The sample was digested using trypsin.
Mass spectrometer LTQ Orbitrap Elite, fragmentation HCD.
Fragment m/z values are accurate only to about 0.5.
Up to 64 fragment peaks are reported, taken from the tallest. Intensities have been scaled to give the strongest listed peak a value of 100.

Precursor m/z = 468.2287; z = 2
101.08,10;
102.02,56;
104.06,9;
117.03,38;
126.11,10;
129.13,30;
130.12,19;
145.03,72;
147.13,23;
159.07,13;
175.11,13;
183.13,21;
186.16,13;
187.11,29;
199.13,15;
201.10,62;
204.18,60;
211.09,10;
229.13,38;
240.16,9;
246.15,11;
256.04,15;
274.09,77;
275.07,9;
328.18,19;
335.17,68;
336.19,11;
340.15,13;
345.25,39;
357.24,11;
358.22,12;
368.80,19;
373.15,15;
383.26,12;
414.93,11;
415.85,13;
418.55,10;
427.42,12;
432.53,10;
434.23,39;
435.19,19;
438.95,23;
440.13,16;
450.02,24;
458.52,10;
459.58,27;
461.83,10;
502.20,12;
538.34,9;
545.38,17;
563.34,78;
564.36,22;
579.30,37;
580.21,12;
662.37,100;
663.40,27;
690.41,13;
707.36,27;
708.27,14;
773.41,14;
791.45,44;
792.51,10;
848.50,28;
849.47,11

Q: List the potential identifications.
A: SGEVEVMGK
Conf.: 99%

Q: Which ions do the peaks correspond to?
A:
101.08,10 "none";
102.02,56 "none";
104.06,9 "imm M";
117.03,38 "a2";
126.11,10 "none";
129.13,30 "y1-18";
130.12,19 "none";
145.03,72 "b2";
147.13,23 "y1";
159.07,13 "none";
175.11,13 "none";
183.13,21 "none";
186.16,13 "y2-18";
187.11,29 "y2-17";
199.13,15 "none";
201.10,62 "none";
204.18,60 "y2";
211.09,10 "none";
229.13,38 "none";
240.16,9 "none";
246.15,11 "a3";
256.04,15 "b3-18";
274.09,77 "b3";
275.07,9 "none";
328.18,19 "none";
335.17,68 "y3";
336.19,11 "none";
340.15,13 "none";
345.25,39 "none";
357.24,11 "none";
358.22,12 "none";
368.80,19 "none";
373.15,15 "b4";
383.26,12 "none";
414.93,11 "none";
415.85,13 "none";
418.55,10 "none";
427.42,12 "none";
432.53,10 "none";
434.23,39 "y4";
435.19,19 "none";
438.95,23 "none";
440.13,16 "none";
450.02,24 "none";
458.52,10 "none";
459.58,27 "none";
461.83,10 "none";
502.20,12 "b5";
538.34,9 "none";
545.38,17 "none";
563.34,78 "y5";
564.36,22 "y5 13C";
579.30,37 "none";
580.21,12 "none";
662.37,100 "y6";
663.40,27 "y6 13C";
690.41,13 "none";
707.36,27 "none";
708.27,14 "none";
773.41,14 "y7-18";
791.45,44 "y7";
792.51,10 "y7 13C";
848.50,28 "y8";
849.47,11 "y8 13C"

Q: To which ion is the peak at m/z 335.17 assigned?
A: Ion y3 is the peak at m/z 335.17: the last 3 residues (MGK), charge 1+.